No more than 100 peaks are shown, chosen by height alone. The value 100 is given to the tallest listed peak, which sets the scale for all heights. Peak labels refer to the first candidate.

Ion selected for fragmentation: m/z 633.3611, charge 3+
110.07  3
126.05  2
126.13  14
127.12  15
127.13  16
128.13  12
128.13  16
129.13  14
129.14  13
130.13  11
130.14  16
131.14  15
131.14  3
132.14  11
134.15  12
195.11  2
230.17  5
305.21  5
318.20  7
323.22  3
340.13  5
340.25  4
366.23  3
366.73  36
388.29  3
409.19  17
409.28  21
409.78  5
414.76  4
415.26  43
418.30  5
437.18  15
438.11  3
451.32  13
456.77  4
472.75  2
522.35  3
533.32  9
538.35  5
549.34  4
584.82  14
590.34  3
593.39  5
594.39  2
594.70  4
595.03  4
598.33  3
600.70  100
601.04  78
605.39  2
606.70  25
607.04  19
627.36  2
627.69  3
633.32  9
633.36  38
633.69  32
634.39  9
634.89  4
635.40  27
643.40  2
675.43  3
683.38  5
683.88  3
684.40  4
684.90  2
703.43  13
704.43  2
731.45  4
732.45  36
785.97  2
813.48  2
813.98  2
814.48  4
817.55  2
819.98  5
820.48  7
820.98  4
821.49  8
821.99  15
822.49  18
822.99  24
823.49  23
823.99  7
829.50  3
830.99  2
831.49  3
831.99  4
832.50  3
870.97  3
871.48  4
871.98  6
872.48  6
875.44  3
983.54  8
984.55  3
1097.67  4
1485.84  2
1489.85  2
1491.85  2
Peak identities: 451.32 y1; 817.55 y4; 409.28 y4(2+); 598.33 y7(2+); 683.38 y9(2+); 418.30 b1; 533.32 b2; 590.34 b3; 703.43 b4; 1097.67 y7-H3PO4; 549.34 y7-H3PO4(2+); 983.54 b7-H3PO4; 675.43 a4; 600.70 precursor-H3PO4(3+); 627.36 precursor-H2O(3+); 633.36 precursor(3+); 305.21 whole tag; 126.13 tag reporter; 127.12 tag reporter; 127.13 tag reporter; 128.13 tag reporter; 128.13 tag reporter; 129.13 tag reporter; 129.14 tag reporter; 130.13 tag reporter; 130.14 tag reporter; 131.14 tag reporter; 131.14 tag reporter; 132.14 tag reporter; 134.15 tag reporter; 409.78 y4(2+) 13C; 601.04 precursor-H3PO4(3+) 13C; 627.69 precursor-H2O(3+) 13C; 633.69 precursor(3+) 13C; 683.88 y9(2+) 13C; 704.43 b4 13C; 984.55 b7-H3PO4 13C
Ranking:
1. [TMTpro]-LDGLPNS[Phospho]PIRK[TMTpro], confident
Modifications: a TMTpro tag on the N-terminus, phosphorylation on S7 and a TMTpro tag on K11
Elemental formula: C69[13C]14H143N18[15N]4O25P
Monoisotopic mass: 1897.0683 Da
Precursor mass error: -3.6 ppm
Matched intensity: 51%
Order not fixed by the main ion series: P5-S7, P8-R10

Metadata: Phosphoproteomics runs (pSer/pThr/pTyr) of TMT-labelled multiplexed samples, acquired in several TMT batches, each fractionated before LC-MS. Conditions of this sample: fraction: 6. enzyme=trypsin. Fragmentation was carried out by HCD.